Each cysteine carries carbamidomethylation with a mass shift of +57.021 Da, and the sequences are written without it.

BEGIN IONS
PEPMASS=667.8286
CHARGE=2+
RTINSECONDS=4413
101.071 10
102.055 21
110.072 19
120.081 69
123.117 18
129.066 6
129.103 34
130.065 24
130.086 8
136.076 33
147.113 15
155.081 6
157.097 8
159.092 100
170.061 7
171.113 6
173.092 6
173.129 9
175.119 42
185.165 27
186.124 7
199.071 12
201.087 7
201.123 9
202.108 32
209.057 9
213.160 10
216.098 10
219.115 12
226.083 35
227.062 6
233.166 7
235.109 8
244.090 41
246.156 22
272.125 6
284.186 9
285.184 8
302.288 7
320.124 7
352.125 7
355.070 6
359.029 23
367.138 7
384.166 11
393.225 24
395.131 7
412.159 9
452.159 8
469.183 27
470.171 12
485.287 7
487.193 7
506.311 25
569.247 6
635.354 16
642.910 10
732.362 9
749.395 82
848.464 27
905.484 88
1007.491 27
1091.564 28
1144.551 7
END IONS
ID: ENWGVNELFAR, 0.99
Chemical formula: C60H87N17O18 | Precursor error: +0.9 ppm | Matched intensity: 61% | Backbone bonds with an ion: 9 of 10 | Measured neutral mass: 1333.643 Da | Order not shown by the fragments: E1-N2
Ions assigned: 102.055 is a1+; 120.081 is Imm-F; 129.103 is internal-GV-CO; 157.097 is internal-GV; 159.092 is Imm-W; 175.119 is y1+; 216.098 is a2+; 226.083 is b2-H2O+; 244.090 is b2+; 246.156 is y2+; 393.225 is y3+; 412.159 is b3-H2O+; 469.183 is b4-H2O+; 470.171 is b4-NH3+; 487.193 is b4+; 506.311 is y4+; 635.354 is y5+; 732.362 is y6-NH3+; 749.395 is y6+; 848.464 is y7+; 905.484 is y8+; 1091.564 is y9+

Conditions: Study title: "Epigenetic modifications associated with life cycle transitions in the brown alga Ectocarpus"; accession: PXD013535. Taxon: Ectocarpus siliculosus. Conditions of this sample: strain: Ec32; material: histones from isolated nuclei; extract: acid-extracted histones, SDS-PAGE gel band, protease digest. Proteolysis: trypsin. Run on Q Exactive HF-X, fragmented with HCD.